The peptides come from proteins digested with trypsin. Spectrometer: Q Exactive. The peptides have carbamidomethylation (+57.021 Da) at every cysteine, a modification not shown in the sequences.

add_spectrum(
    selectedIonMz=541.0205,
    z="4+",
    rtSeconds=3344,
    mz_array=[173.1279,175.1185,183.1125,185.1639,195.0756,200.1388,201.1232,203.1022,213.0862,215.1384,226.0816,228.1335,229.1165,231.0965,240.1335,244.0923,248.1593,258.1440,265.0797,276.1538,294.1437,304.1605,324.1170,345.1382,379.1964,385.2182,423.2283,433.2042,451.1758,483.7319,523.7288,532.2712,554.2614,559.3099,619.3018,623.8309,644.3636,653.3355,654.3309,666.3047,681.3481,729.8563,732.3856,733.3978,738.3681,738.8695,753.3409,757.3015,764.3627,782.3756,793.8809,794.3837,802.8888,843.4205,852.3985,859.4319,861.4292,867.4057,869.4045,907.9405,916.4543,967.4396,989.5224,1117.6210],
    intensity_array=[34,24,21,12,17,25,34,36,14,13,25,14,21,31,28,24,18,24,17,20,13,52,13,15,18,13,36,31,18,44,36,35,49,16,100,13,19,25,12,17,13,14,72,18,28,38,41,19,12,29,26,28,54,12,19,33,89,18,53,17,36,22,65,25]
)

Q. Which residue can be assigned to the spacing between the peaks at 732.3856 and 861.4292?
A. The gap comes to 129.0436. The residue that fits is glutamate (E), residue mass 129.0426.

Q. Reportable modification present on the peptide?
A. No, none to report.

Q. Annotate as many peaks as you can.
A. a2 (173.1279), y1 (175.1185), b2-H2O (183.1125), internal NL-CO (200.1388), b2 (201.1232), internal TE-CO (203.1022), internal TE-H2O (213.0862), internal EN-H2O (226.0816), internal NL (228.1335), internal VE (229.1165), internal TE (231.0965), internal EK-H2O (240.1335), internal EN (244.0923), internal EK (258.1440), y2 (304.1605), internal TEN (345.1382), y3 (433.2042), y4 (532.2712), y9^2+ (559.3099), y5 (619.3018), y10^2+ (623.8309), y11^2+ (681.3481), y12-NH3^2+ (729.8563), y6 (732.3856), y12^2+ (738.3681), y12^2+ 13C (738.8695), y13-H2O^2+ (793.8809), y13-NH3^2+ (794.3837), y13^2+ (802.8888), y7-H2O (843.4205), y14^2+ (859.4319), y7 (861.4292), y15-NH3^2+ (907.9405), y15^2+ (916.4543), y8 (989.5224), y9 (1117.6210)

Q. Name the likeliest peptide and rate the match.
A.
1) VTENLENDEKKELSVEER (confidence 99%)

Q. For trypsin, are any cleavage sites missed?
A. Yes: after K10 and K11 (2 in all).

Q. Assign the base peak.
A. The ion observed at m/z 619.3018 is y5. It represents the last 5 residues (SVEER), charge 1+.

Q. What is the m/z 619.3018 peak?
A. The identity of the m/z 619.3018 peak is y5: the last 5 residues (SVEER), charge 1+.

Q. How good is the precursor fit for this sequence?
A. A theoretical m/z of 541.0209 puts the error at -0.8 ppm.